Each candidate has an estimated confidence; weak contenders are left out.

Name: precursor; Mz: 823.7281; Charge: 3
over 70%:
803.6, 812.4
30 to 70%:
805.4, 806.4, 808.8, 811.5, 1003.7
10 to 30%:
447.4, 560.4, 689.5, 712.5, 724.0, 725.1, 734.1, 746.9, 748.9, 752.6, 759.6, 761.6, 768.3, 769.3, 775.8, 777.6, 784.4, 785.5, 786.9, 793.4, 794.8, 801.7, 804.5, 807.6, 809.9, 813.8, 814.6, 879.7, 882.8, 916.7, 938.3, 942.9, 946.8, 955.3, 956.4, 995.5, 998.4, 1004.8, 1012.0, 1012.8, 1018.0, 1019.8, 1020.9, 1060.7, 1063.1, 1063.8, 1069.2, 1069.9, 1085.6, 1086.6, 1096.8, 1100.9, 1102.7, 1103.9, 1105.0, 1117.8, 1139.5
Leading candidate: KPAWETFVDDYNSLNEINASR
Confidence: 0.99
Modified residues: none; Elemental formula: C109H161N29O37; Intensity explained: 26%; Cleavages seen: 8 of 20; Precursor neutral mass: 2468.162 Da; Stretches of unproven order: K1-F7, V8-N12, A19-R21
Assigned peaks: 447.4 is y_4 | 560.4 is y_5 | 689.5 is y_6 | 803.6 is y_7 | 916.7 is y_8 | 1003.7 is y_9 | 805.4 is y_14(2+) | 734.1 is b_12(2+) | 777.6 is b_13(2+) | 1069.2 is b_18(2+) | 804.5 is y_7+i | 1004.8 is y_9+i

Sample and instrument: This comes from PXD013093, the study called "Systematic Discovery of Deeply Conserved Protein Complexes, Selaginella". Sample: Selaginella moellendorffii. Experimental condition: run type: fraction series; material: green tissue; extract: native protein extract, size exclusion chromatography; fraction: SEC fraction 05. Peptides were produced with trypsin as the protease. Instrument | Orbitrap Fusion Lumos. Fragments were measured at unit resolution, so match them within 0.5 m/z.